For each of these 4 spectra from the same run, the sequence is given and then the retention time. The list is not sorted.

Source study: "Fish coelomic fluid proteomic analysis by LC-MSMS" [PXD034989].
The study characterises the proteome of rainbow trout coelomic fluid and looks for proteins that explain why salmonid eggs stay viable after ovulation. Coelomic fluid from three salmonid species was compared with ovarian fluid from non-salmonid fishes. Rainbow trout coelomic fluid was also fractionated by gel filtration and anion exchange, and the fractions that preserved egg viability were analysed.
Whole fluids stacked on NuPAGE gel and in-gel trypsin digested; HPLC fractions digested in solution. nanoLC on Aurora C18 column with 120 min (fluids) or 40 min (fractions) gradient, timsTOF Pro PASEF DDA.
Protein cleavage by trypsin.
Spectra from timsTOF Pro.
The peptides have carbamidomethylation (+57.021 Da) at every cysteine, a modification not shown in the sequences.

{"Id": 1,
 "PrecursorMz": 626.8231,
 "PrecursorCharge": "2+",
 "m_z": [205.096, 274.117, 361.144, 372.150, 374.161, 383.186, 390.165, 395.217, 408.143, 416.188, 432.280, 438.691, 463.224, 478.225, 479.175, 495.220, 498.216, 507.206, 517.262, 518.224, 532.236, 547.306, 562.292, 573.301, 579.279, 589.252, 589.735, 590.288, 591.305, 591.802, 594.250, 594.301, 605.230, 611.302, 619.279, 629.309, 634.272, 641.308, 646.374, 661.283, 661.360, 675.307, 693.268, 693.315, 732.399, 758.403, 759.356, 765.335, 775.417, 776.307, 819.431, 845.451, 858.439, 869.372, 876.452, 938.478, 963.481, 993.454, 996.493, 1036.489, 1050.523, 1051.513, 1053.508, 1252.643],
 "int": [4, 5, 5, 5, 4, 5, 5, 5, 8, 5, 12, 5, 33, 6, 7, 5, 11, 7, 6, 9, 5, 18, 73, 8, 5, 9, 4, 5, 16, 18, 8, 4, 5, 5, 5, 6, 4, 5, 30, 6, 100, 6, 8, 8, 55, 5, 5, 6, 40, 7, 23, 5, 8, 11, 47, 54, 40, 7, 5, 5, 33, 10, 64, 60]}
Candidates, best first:
1. AKDYEVDATIK [firm, 99%]
Fragment ions:
432.280 → y4
478.225 → b4
507.206 → internal-DYEV
547.306 → y5
591.305 → y10++
591.802 → y10++ isotope
646.374 → y6
775.417 → y7
938.478 → y8
993.454 → b9
1036.489 → y9-NH3
1053.508 → y9
1252.643 → parent
RT (min): 21.5

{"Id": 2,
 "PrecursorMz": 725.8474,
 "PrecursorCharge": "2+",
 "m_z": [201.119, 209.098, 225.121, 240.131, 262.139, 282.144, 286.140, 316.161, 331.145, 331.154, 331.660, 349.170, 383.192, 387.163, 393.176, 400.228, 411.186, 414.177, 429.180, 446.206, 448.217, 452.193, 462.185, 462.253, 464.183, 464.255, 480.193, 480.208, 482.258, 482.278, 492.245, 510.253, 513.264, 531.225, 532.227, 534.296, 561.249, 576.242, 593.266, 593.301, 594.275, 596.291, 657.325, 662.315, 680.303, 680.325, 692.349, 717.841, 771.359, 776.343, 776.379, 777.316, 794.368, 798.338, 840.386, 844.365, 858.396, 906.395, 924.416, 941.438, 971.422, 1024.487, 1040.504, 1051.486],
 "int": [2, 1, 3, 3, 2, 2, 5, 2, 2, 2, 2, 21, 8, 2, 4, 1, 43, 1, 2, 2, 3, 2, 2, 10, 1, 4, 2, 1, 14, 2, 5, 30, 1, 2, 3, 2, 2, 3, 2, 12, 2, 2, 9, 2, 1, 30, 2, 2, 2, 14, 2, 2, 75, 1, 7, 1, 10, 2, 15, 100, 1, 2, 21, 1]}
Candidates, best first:
1. [Gln->pyro-Glu]-QLGEVFNSMISDK [firm, 99%]
Fragment ions:
225.121 → b2
262.139 → y2
282.144 → b3
286.140 → internal-GEV
331.660 → y6-H2O++
349.170 → y3
383.192 → a4
393.176 → b4-H2O
411.186 → b4
446.206 → internal-NSMI
448.217 → internal-VFNS
462.253 → y4
480.193 → internal-FNSM
482.258 → a5
492.245 → b5-H2O
510.253 → b5
657.325 → b6
662.315 → y6-H2O
680.325 → y6
771.359 → b7
794.368 → y7
840.386 → b8-H2O
858.396 → b8
924.416 → y8-NH3
941.438 → y8
971.422 → b9-H2O
1040.504 → y9
RT (min): 89.4

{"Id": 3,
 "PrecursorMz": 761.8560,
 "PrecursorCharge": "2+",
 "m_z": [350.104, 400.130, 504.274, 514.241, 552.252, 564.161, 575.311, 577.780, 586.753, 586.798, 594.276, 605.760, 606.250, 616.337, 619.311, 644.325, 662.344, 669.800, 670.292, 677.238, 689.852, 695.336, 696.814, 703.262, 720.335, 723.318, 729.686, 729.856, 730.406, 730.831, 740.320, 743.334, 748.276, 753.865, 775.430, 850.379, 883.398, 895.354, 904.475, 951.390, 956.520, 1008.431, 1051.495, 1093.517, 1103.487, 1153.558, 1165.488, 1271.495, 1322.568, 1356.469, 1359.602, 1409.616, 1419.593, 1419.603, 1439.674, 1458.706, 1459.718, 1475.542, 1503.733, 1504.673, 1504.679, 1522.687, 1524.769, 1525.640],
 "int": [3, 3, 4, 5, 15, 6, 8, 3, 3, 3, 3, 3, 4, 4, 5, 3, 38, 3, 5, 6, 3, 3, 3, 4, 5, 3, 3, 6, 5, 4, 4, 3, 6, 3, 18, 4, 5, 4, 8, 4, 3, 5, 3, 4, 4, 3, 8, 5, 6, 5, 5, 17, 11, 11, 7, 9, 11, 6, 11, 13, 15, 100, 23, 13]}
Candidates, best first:
1. LAGDDM[Oxidation]EISASELR [firm, 99%]
Fragment ions:
504.274 → y4
575.311 → y5
644.325 → y6-H2O
662.344 → y6
669.800 → y12++
696.814 → y13-NH3++
729.856 → parent-CH4SO++
748.276 → b7
775.430 → y7
904.475 → y8
1051.495 → y9
1409.616 → y13
RT (min): 42.5

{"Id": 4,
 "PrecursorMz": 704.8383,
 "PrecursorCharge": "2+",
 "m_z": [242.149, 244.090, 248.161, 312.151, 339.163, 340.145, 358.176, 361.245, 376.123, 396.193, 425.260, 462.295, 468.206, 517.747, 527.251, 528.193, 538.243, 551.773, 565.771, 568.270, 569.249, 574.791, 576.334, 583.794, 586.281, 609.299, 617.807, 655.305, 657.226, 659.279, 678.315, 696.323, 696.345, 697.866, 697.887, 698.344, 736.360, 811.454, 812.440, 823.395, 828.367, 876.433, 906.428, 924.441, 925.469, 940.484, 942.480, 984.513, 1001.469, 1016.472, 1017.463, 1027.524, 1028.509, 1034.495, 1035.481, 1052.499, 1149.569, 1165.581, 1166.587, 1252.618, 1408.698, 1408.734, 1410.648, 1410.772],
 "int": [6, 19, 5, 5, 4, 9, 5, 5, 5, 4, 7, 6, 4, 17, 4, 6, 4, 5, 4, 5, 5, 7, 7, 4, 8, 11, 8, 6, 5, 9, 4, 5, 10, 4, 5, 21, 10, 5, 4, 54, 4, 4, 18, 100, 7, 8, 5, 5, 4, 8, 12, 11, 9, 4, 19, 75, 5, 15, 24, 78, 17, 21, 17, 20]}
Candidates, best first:
1. DQLQTSCNTLTK [firm, 99%]
Fragment ions:
242.149 → internal-QL
244.090 → b2
248.161 → y2
339.163 → b3-H2O
340.145 → b3-NH3
361.245 → y3
462.295 → y4
468.206 → b4-NH3
517.747 → y9-H2O++
568.270 → b5-H2O
569.249 → b5-NH3
574.791 → y10-NH3++
576.334 → y5
586.281 → b5
655.305 → b6-H2O
696.323 → parent-NH3++
736.360 → y6
823.395 → y7
906.428 → y8-H2O
924.441 → y8
1034.495 → y9-H2O
1035.481 → y9-NH3
1052.499 → y9
1165.581 → y10
RT (min): 25.2